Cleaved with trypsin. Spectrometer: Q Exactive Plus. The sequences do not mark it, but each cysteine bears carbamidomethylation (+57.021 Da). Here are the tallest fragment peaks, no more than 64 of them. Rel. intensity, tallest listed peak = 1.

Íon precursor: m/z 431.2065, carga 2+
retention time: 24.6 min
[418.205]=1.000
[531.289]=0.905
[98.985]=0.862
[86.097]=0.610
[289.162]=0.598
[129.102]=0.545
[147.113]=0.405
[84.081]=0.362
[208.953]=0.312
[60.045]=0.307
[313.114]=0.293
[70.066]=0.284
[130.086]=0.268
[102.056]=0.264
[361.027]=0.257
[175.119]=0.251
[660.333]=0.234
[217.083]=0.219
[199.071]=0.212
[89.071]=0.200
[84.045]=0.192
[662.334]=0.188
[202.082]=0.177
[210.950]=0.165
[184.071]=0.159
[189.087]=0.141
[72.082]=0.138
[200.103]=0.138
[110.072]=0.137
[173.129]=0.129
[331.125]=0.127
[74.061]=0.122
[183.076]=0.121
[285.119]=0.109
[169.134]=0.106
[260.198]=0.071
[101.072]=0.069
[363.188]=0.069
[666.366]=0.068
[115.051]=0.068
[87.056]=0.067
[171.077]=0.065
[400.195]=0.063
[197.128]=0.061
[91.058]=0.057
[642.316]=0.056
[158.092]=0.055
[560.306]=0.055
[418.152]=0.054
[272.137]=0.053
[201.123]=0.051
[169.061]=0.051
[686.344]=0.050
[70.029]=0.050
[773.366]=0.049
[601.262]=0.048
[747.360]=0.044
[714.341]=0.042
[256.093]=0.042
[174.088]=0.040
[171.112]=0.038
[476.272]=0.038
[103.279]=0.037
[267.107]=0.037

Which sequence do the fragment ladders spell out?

Neutral precursor mass: 860.398 Da, from m/z 431.2065 at charge 2+.

y series (read from the C-terminus; start 19.018, water plus a proton):
y1 175.119: +156.101 = R
y 289.162: +114.043 = possibly N, or G + G
y 418.205: +129.043 = E
y 531.289: +113.084 = L/I
y 660.333: +129.044 = E
y 747.360: +87.027 = S
Subtract the last y ion from the whole peptide (MH+): 114.05 = possibly N, or G + G

b fragments, read from the N-terminus, starting with one proton (1.007):
b 115.051: +114.044 = possibly N, or G + G
b 202.082: +87.031 = S
b 331.125: +129.043 = E

What the steps support is [114.044]SELE[114.043]R; they leave the rest open. Each L may be isoleucine.

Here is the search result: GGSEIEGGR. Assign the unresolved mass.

GG accounts for the 114.044 gap (calc. 114.043).
GG accounts for the 114.043 gap (calc. 114.043).
Total: 860.399 Da calculated, 860.398 Da from the precursor.

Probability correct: 0.99
Annotated peaks: y4 = 418.21; y5 = 531.29; immonium L/I = 86.10; y3 = 289.16; immonium S = 60.05; b4-H2O = 313.11; immonium E = 102.06; y1 = 175.12; y6 = 660.33; immonium E-H2O = 84.05; b3 = 202.08; b3-H2O = 184.07; b4 = 331.13; b2 = 115.05; a2 = 87.06; y4-H2O = 400.20; y6-H2O = 642.32; y1-NH3 = 158.09; y3-NH3 = 272.14; y7 = 747.36; a3 = 174.09